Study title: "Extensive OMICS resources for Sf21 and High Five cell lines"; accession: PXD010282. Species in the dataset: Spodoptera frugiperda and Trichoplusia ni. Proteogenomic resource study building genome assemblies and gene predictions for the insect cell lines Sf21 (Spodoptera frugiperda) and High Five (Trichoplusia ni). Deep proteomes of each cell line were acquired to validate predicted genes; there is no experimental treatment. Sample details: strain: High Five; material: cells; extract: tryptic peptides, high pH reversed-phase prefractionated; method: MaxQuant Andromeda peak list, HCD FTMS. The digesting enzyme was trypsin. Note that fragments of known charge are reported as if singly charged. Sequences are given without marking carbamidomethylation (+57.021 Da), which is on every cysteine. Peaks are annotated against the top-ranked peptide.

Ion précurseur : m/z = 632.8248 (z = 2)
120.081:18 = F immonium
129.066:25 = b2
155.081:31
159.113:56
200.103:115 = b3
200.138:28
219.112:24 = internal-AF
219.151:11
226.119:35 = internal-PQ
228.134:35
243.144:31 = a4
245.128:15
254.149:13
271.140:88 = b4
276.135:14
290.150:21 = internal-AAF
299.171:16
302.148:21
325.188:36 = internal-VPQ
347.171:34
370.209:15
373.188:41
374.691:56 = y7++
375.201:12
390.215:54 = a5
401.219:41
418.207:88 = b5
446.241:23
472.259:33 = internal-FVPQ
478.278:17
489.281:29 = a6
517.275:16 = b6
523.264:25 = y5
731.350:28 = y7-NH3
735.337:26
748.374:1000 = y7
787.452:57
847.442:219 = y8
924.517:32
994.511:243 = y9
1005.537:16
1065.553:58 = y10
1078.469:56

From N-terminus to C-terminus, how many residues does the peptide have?
13 amino acid residues.

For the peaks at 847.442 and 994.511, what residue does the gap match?
Gap of 147.069 observed, consistent with residue mass 147.068 for phenylalanine (F).

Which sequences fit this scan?
GAAAFVPQYAGGR
Match probability: 99%
Next best: none close

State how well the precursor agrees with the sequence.
The calculated m/z equals 632.8253; accordingly, the error equals -0.8 ppm.

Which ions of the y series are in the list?
y5, y7, y8, y9 and y10.

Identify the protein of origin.
5-formyltetrahydrofolate cyclo-ligase (LOC113502862, A0A7E5WI03, Trichoplusia ni), residues 118 to 130.

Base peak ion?
At m/z 748.374: y7, corresponding to the last 7 residues (PQYAGGR), charge 1+.